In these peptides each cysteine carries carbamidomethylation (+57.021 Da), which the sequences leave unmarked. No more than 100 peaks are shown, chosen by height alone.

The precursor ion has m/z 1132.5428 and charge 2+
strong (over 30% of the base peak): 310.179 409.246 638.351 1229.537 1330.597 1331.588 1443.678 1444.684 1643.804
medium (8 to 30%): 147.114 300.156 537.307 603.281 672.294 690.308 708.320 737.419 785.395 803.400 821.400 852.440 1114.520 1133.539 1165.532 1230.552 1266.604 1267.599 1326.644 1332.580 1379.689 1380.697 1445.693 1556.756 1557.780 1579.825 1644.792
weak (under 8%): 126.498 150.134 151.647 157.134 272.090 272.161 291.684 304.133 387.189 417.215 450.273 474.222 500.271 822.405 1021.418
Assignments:
  147.114 y1
  310.179 y2
  409.246 y3
  537.307 y4
  638.351 y5
  737.419 y6
  852.440 y7
  1114.520 y9
  1229.537 y10
  1330.597 y11
  1443.678 y12
  1556.756 y13
  1643.804 y14
  300.156 b3
  387.189 b4
  474.222 b5
  708.320 b7
  821.400 b8
  603.281 b6-H2O
  690.308 b7-H2O
  803.400 b8-H2O
  157.134 a2
  272.161 a3
  822.405 b8 M+1
  1444.684 y12 M+1
  1445.693 y12 M+2
Peptide call: LADSSFSLLTDM(+15.99)DDVTQVYK
Match confidence: 0.99
Mods: oxidation on M12; Theoretical neutral mass: 2263.0566 Da; Source protein: NUAK family SNF1-like kinase 1 (NUAK1, O60285); Protein positions: 632-651; Species: Homo sapiens; Neutral mass: 2263.071 Da; Order not fixed by the main ion series: L1-D3, M12-D13

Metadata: Source species: Homo sapiens. Cleaved with trypsin. How were the ions fragmented? By HCD.